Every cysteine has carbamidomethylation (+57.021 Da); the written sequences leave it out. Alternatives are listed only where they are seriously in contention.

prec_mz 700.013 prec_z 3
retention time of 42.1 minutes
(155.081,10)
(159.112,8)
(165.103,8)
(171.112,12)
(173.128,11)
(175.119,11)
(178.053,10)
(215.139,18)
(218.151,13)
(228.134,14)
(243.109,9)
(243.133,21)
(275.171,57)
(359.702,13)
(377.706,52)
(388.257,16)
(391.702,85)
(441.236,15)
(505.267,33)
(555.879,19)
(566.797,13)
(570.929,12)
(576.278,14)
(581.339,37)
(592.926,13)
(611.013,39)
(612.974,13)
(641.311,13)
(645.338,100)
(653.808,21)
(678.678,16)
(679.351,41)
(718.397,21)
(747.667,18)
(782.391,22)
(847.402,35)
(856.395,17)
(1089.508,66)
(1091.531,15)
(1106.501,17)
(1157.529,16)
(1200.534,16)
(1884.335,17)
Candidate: M[Oxidation]RELVHVQGGQCGNQIGAK
Reliability: highly likely, 90%
Next best: none close
Mods: oxidation on M1 | Calculated monoisotopic mass: 2097.0208 Da | Share of listed intensity explained: 59% | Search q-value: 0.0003
Peak assignments: 171.112: IG internal; 215.139: EL-CO internal; 218.151: y2; 228.134: VQ internal; 243.109: NQ internal; 243.133: EL internal; 275.171: y3; 388.257: y4; 391.702: b6^2; 441.236: b7^2; 505.267: b8^2; 581.339: b5-CH4SO; 645.338: b5; 678.678: parent-CH4SO^3; 718.397: b6-CH4SO; 782.391: b6; 847.402: y8; 1089.508: y11; 1200.534: y12-NH3

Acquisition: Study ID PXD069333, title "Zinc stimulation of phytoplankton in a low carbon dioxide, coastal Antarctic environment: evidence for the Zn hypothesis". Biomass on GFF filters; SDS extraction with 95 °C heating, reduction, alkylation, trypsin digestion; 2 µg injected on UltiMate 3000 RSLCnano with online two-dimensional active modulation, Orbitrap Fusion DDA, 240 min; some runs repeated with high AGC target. The sample: organism: marine phytoplankton community (marine metagenome); material: seawater particulate biomass on GFF filter; setting: coastal Antarctic surface ocean, shipboard incubation; treatment: unamended control. Digest: trypsin. Recorded on Orbitrap Fusion.